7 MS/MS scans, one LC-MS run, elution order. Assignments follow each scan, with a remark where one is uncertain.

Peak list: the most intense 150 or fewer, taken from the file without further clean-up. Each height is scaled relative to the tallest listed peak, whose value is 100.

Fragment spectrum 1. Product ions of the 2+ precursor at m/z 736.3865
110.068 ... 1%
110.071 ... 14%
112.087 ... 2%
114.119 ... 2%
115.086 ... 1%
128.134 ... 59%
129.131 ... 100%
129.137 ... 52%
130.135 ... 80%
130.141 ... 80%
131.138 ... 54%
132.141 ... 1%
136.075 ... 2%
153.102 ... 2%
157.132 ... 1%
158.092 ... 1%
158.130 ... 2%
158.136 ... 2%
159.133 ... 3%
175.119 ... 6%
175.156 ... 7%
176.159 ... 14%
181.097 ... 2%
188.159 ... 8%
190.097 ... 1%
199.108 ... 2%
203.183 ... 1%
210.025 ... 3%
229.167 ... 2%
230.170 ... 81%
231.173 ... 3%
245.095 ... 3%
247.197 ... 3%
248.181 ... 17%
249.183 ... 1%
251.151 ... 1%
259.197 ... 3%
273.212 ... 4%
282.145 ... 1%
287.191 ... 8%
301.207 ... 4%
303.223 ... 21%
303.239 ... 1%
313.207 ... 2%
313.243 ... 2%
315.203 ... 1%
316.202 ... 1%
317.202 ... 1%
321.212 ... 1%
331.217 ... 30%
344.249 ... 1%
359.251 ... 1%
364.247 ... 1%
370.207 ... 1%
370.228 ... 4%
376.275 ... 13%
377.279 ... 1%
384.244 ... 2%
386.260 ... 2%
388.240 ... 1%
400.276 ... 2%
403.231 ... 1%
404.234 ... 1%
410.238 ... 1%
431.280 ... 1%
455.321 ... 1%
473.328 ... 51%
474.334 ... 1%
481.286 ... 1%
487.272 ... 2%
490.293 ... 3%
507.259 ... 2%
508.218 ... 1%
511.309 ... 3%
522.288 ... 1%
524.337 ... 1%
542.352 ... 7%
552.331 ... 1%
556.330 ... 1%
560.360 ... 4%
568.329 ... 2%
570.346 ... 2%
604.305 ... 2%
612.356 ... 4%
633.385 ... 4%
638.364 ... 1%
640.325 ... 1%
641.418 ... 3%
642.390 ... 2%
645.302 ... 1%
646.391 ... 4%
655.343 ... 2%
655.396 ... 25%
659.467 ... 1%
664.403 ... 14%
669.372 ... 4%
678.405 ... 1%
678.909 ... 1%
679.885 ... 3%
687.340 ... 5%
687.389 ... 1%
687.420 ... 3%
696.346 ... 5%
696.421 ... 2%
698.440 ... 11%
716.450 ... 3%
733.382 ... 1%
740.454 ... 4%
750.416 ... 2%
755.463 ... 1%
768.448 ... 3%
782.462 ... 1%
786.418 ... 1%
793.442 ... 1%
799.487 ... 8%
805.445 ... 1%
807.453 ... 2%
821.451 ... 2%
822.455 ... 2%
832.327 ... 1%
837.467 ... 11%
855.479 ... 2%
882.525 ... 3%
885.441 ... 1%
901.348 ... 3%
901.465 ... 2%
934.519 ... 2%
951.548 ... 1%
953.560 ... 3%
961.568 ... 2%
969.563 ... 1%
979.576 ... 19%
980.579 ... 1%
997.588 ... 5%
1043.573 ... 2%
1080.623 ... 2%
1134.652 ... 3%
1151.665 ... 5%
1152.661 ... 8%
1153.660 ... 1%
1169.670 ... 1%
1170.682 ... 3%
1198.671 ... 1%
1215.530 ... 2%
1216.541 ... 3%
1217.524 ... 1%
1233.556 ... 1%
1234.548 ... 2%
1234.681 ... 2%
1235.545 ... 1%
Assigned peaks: nothing assigned
Matches: no reliable match
Precursor neutral mass: 1470.758 Da

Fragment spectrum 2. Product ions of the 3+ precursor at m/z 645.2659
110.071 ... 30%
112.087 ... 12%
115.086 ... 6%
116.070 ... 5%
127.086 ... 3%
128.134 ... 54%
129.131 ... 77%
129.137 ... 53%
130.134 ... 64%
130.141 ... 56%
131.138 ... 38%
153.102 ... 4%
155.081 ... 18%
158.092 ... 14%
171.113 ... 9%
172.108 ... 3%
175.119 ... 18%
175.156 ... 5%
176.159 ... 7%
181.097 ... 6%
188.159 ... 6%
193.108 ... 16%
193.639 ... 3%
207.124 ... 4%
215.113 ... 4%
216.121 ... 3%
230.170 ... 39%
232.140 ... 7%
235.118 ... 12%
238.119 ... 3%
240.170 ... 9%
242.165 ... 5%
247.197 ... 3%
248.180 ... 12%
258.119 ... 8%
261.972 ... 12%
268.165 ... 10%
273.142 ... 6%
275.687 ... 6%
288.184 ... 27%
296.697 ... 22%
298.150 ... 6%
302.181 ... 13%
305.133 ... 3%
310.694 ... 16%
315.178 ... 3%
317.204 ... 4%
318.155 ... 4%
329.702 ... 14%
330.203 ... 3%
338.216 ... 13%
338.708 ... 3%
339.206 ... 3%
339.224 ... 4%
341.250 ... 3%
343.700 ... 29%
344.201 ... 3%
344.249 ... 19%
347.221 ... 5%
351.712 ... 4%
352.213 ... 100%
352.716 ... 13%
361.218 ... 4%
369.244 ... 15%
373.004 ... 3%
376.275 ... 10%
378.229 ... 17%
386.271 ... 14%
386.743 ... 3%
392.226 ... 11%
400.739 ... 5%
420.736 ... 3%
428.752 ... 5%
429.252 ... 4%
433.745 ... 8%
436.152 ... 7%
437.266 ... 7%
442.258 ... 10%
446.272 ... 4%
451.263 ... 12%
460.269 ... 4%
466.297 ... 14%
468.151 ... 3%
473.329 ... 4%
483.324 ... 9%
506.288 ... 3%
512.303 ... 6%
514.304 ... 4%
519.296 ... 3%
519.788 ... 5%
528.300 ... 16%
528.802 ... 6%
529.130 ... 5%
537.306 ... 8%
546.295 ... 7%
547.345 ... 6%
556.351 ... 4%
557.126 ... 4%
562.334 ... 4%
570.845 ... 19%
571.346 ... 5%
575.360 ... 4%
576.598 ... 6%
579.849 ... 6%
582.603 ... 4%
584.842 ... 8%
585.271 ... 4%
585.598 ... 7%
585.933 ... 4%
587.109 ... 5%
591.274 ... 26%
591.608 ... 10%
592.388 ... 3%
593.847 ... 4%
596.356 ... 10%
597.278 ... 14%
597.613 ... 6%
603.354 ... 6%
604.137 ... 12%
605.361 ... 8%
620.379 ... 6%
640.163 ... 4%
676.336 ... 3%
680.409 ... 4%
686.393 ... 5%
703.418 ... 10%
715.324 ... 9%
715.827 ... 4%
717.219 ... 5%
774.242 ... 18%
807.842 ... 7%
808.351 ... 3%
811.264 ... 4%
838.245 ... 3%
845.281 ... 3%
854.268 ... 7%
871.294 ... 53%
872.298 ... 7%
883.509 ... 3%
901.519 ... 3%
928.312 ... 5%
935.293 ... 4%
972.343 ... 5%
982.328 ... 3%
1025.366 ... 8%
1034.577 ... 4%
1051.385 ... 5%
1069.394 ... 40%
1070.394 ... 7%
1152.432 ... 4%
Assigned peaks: nothing assigned
Matches: no reliable match
Precursor neutral mass: 1932.776 Da

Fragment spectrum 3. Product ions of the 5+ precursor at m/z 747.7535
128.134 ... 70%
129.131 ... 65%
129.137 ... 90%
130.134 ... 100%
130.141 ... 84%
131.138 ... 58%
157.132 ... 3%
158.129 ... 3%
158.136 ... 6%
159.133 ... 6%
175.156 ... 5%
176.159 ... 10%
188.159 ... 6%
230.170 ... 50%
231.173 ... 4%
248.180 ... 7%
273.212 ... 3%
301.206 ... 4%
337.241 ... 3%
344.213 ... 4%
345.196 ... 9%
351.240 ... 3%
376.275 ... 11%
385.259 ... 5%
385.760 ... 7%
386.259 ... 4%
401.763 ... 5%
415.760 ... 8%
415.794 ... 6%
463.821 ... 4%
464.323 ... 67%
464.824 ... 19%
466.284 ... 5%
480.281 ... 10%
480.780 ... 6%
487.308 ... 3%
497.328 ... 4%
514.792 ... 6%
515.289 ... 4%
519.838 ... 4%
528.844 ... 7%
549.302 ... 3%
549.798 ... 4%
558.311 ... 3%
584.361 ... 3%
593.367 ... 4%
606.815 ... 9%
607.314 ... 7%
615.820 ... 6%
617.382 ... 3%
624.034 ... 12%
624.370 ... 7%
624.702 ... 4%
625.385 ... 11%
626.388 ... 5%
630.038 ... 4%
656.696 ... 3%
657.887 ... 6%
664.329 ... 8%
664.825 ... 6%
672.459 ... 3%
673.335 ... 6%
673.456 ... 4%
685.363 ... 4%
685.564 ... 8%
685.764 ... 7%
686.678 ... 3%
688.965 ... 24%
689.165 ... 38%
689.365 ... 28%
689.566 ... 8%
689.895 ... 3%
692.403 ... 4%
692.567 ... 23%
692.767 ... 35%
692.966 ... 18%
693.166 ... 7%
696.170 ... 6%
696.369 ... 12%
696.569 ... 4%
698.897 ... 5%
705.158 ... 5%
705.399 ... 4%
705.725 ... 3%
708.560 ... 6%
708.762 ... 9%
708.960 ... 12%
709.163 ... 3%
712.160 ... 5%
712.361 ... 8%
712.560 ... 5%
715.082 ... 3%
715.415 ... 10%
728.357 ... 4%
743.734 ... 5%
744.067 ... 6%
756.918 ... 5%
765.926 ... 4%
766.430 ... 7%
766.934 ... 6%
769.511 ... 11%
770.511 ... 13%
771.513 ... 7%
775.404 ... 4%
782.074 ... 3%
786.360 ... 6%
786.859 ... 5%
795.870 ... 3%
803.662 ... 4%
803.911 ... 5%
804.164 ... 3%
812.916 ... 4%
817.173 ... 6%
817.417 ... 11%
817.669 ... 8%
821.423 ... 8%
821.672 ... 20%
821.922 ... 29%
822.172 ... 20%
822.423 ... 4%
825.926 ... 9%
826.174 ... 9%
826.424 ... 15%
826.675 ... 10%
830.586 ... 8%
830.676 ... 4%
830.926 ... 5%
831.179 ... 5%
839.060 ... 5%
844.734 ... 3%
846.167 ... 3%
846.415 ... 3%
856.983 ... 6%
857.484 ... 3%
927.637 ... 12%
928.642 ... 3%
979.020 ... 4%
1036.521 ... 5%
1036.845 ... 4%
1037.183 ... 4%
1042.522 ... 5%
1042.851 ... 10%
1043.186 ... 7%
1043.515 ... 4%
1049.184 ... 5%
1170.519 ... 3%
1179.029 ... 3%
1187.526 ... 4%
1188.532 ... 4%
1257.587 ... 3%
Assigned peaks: nothing assigned
Matches: no confident match
Precursor neutral mass: 3733.731 Da

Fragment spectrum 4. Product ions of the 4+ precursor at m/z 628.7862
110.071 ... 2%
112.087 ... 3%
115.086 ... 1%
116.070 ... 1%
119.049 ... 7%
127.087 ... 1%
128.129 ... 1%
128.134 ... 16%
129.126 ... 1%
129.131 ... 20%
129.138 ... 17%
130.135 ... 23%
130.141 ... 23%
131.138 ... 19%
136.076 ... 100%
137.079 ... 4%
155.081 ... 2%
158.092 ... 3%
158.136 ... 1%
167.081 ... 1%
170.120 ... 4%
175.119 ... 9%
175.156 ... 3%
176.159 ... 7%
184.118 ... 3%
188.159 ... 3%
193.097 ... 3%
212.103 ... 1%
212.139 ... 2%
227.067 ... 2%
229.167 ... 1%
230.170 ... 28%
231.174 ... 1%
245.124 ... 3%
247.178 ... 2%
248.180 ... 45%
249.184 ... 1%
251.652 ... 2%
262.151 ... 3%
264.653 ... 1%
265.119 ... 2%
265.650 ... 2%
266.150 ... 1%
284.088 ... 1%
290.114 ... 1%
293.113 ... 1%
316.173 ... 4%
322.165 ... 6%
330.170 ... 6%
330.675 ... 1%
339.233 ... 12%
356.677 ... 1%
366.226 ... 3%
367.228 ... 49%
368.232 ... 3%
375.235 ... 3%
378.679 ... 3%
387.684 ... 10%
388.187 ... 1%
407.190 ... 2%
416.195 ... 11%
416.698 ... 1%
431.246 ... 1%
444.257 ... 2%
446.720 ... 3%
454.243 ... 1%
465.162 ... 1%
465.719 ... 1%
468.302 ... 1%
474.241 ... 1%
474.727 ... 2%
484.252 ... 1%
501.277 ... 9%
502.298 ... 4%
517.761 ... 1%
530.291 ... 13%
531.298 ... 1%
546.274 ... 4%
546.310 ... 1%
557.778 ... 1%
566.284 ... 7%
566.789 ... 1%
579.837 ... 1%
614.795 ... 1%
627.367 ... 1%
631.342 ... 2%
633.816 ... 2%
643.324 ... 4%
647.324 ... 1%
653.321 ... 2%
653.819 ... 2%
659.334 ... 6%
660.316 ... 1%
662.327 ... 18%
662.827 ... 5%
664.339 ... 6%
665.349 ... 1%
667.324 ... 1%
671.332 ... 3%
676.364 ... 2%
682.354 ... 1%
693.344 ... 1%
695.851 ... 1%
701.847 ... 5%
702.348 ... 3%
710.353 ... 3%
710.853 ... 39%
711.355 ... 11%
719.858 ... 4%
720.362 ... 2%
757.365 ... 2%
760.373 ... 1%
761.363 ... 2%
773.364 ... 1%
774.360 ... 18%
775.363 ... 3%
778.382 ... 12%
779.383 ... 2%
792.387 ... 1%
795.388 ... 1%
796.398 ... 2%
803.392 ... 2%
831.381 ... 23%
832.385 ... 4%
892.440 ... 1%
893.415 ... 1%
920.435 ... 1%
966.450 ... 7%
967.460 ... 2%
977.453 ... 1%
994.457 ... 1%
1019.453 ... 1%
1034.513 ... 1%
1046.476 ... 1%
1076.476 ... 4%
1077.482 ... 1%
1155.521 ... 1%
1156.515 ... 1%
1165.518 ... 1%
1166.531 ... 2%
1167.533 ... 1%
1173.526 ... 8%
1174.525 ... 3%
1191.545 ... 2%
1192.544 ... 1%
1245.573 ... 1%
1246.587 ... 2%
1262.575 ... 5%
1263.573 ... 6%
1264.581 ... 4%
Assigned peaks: nothing assigned
Matches: unassigned
Precursor neutral mass: 2511.116 Da

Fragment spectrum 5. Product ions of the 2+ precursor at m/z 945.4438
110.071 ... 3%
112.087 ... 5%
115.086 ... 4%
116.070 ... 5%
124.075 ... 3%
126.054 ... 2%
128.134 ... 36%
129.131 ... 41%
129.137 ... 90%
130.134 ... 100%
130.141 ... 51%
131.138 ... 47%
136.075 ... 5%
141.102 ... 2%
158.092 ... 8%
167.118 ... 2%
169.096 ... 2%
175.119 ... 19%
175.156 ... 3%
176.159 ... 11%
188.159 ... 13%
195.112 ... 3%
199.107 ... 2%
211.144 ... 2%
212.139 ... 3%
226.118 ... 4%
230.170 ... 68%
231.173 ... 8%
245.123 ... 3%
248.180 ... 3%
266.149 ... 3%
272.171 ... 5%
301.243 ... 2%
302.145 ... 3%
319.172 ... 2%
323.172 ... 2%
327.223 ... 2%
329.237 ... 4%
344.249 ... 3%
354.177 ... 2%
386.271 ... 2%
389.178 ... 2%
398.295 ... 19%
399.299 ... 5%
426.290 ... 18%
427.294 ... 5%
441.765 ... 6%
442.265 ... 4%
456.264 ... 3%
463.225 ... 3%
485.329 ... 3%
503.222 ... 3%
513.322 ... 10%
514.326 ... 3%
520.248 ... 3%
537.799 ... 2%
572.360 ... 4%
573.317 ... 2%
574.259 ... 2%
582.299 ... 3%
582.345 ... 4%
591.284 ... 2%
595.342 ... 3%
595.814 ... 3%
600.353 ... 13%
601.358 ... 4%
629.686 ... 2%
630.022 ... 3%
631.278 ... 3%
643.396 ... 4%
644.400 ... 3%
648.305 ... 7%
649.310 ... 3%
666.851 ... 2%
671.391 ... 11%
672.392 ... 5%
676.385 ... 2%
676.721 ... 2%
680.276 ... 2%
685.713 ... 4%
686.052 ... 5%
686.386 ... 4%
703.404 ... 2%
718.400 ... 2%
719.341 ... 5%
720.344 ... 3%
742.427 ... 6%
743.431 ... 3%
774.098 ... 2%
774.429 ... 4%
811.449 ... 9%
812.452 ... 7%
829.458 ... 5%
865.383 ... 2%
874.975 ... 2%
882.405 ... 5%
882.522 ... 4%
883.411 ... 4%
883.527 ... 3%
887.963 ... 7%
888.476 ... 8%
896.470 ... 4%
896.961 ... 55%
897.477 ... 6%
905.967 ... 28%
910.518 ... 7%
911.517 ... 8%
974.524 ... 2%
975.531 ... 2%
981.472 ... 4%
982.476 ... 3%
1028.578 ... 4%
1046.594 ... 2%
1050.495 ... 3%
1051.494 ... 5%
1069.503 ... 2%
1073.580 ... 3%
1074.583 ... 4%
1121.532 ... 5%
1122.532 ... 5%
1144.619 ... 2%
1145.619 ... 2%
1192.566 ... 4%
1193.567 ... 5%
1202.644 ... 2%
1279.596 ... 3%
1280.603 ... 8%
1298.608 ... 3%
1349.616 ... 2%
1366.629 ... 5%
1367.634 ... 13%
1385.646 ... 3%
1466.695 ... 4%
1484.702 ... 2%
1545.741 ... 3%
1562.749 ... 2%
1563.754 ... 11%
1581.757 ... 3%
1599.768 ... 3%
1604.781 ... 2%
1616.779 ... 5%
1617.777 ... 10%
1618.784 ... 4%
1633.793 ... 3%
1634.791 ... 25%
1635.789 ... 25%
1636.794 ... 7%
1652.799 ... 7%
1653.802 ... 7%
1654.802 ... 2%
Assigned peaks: nothing assigned
Matches: no peptide assigned
Precursor neutral mass: 1888.873 Da

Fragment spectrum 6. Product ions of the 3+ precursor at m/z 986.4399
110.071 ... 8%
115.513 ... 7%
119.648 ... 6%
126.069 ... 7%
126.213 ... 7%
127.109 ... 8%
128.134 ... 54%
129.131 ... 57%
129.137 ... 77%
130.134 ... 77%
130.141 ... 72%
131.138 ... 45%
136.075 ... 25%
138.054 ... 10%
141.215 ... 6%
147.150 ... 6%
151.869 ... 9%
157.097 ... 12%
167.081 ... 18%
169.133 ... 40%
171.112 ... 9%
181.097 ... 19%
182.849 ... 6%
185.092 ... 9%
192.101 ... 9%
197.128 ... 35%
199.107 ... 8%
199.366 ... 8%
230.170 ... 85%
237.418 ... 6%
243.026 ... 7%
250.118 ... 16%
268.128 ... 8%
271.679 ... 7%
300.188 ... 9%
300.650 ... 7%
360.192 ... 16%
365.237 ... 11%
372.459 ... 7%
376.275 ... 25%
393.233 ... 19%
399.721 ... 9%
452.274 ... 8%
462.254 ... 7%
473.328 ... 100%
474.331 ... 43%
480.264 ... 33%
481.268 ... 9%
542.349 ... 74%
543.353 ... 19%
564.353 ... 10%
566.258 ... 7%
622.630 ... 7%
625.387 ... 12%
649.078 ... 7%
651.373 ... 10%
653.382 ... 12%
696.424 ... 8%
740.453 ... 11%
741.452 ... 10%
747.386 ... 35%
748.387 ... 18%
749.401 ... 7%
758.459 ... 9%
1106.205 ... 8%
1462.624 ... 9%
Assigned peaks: nothing assigned
Matches: no confident match
Precursor neutral mass: 2956.298 Da

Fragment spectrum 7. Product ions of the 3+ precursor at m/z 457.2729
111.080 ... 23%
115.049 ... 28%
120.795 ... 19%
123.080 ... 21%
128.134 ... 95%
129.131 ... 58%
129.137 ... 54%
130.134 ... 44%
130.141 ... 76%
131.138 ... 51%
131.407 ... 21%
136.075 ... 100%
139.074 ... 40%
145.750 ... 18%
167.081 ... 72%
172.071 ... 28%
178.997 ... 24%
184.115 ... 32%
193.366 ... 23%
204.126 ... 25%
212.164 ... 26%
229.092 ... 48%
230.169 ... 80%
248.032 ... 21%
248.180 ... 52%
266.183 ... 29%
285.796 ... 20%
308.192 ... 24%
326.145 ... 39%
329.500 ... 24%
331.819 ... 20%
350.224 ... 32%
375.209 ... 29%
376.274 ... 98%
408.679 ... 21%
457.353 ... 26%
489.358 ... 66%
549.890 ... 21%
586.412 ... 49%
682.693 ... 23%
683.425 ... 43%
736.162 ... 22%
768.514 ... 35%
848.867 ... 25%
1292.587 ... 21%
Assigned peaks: nothing assigned
Matches: no peptide assigned
Precursor neutral mass: 1368.797 Da

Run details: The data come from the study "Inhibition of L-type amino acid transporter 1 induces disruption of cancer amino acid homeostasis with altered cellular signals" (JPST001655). Species: Homo sapiens. Tryptic phosphopeptides enriched by Fe(III)-IMAC, TMT 10-plex labeled, mixed, high pH C18 fractionated; nano LC-MS/MS on Q Exactive, MS2-based TMT quantitation. Sample details: material: biliary tract cancer cells; strain: KKU-213; time: 30 min; extract: Fe(III)-IMAC phosphopeptide enrichment. Digestion of the proteins employed trypsin. Instrument = Q Exactive.